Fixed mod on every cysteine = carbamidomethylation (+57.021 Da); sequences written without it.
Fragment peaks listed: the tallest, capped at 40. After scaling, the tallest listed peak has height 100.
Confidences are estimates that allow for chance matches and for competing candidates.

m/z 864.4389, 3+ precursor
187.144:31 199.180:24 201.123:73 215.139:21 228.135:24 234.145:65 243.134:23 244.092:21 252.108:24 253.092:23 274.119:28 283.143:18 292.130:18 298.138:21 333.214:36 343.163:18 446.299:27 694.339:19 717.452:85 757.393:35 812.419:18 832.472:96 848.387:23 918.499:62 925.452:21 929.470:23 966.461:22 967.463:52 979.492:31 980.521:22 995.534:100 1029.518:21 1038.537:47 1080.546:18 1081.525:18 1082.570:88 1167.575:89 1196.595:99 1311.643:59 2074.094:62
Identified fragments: y2 +SK 234.145, y3 +V 333.214, y4 +L 446.299, y7 +GTL 717.452, y8 +D 832.472, y9 +Y 995.534, y10 +S 1082.570, y12 +ND 1311.643, b2 +SI 201.123, b8 925.452, b9 +L 1038.537, b10 +E 1167.575, y4-NH3++ 215.139, internal-VQ 228.135, internal-LE 243.134, internal-SW 274.119, internal-LND 343.163
Likeliest peptide: SISWVQHSLELNDSYDGTLLVSK
Confidence in the match: 99%
Chemical formula: C115H179N29O39 | Calculated monoisotopic mass: 2590.2915 Da | Precursor mass error: +1.3 ppm | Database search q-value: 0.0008 | Protein match: Thioredoxin-related protein (SAMN05444388_11575, A0A1M5V0N9) | Residues: 327-349

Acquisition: Organism: Flavobacterium johnsoniae. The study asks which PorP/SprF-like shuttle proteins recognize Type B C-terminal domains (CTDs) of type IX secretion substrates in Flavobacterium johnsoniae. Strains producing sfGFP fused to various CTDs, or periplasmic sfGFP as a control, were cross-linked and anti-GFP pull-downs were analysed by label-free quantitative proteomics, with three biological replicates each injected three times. Conditions of this sample: strain: CJ1827 (streptomycin-resistant derivative of ATCC 17061); material: cell lysate; medium: Casitone Yeast Extract (CYE); extract: anti-GFP co-immunoprecipitation after DSSO cross-linking. The protease used was trypsin. Measurements were performed with Q Exactive Plus as the instrument. Where isotope peaks gave a fragment's charge, it was converted to its singly charged m/z.